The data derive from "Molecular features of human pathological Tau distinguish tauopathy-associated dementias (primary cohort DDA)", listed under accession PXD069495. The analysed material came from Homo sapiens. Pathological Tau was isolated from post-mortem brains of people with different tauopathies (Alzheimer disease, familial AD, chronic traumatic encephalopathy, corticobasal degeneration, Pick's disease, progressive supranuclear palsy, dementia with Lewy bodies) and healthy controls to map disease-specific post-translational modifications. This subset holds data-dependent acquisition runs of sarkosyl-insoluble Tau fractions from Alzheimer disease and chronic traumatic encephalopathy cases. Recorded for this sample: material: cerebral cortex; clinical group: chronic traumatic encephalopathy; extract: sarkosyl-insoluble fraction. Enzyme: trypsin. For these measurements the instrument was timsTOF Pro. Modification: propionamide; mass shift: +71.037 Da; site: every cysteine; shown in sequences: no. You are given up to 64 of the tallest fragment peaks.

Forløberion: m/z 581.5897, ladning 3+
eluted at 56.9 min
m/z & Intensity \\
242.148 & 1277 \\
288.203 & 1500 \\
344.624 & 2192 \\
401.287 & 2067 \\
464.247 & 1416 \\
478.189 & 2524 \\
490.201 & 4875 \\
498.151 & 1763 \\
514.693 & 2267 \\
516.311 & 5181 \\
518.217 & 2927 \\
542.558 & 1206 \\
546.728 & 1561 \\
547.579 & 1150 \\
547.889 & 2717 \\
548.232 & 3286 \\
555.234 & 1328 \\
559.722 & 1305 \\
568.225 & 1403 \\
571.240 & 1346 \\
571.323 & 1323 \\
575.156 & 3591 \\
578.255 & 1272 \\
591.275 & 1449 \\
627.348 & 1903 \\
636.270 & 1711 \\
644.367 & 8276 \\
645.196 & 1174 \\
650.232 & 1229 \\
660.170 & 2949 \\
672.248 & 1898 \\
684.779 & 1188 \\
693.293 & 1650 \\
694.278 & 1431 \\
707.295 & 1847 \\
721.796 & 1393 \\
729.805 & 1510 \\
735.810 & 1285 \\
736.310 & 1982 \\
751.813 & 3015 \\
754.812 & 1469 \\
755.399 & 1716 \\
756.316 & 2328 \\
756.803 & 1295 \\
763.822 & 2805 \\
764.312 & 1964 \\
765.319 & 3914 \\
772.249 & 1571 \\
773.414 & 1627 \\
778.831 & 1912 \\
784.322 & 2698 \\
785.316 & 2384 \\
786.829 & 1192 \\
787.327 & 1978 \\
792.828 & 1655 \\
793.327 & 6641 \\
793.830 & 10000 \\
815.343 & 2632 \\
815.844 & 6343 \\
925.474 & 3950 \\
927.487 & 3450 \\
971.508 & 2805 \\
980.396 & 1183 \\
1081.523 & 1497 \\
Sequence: IGAADYQPTEQDILR, carrying an iron(III) ion in place of three protons (+52.911 Da) at an undetermined site (90%)
Protein: Guanine nucleotide-binding protein G(o) subunit alpha (GNAO1, P09471)
Position in protein: 163-177
Species: Homo sapiens
Peaks accounted for: y5 (644.367); y4 (516.311); y8 (971.508); y14²⁺ (815.343); y3 (401.287); y13²⁺ 13C (787.327); y5-NH3 (627.348); y6-H2O (755.399); y6 (773.414); b7 (772.249); y2 (288.203); b3 (242.148); y13²⁺ (786.829)